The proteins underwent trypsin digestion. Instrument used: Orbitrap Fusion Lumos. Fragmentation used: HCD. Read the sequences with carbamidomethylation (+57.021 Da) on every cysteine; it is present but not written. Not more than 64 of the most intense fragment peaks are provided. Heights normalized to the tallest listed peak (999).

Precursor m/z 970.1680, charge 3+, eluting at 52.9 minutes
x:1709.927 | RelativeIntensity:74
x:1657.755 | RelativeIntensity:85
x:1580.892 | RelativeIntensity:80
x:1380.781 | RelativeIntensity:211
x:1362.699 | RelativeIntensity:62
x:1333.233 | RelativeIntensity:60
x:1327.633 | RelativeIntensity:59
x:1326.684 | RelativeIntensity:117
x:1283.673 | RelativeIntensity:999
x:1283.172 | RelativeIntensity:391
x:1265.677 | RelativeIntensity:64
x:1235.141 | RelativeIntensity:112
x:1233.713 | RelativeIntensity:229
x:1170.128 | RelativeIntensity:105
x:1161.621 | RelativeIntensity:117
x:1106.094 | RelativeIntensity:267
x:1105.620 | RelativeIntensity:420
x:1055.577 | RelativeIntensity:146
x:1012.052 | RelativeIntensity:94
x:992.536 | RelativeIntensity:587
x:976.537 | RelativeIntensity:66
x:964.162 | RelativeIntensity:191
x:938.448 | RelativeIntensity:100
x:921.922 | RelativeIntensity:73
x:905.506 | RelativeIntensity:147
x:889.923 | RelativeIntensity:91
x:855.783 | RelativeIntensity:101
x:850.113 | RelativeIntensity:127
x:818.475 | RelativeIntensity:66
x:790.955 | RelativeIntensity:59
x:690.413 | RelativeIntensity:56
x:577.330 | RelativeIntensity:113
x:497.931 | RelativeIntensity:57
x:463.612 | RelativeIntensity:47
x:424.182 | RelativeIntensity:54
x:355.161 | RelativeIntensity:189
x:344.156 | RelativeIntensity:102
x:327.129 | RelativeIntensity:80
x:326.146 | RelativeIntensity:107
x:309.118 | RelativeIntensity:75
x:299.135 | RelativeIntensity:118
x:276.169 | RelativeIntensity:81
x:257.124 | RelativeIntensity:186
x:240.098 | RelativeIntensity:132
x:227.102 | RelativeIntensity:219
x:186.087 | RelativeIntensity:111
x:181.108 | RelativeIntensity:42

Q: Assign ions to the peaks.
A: y2 +TR (276.169), y5 +STI (577.330), y6 +L (690.413), y7 +Q (818.475), y8 +S (905.506), y9 +S (992.536), y10 +I (1105.620), y11 +K (1233.713), y12 +F (1380.781), y14 +SL (1580.892), y14^2+ (790.955), y15 +E (1709.927), y17^2+ +LE (976.537), y18^2+ +A (1012.052), y19^2+ +S (1055.577), y20^2+ +T (1106.094), y21^2+ +Q (1170.128), y23^2+ +PE (1283.172), y24^2+ +S (1326.684), b2 +QG (186.087), b3 +A (257.124), b4 +S (344.156), y21-17^2+ (1161.621), b3-17 (240.098), b4-18 (326.146), b4-17 (327.129), b5-17 (424.182), b16-18 (1657.755), precursor-18^3+ (964.162), internal PE (227.102), internal PEQ (355.161), y23^2+ isotope (1283.673)

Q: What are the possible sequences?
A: QGASPEQTSALEESLFKISSQLSTITR
Confidence in the match: 99%

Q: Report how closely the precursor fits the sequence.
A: Taking 970.1681 as the calculated m/z, the error equals -0.1 ppm.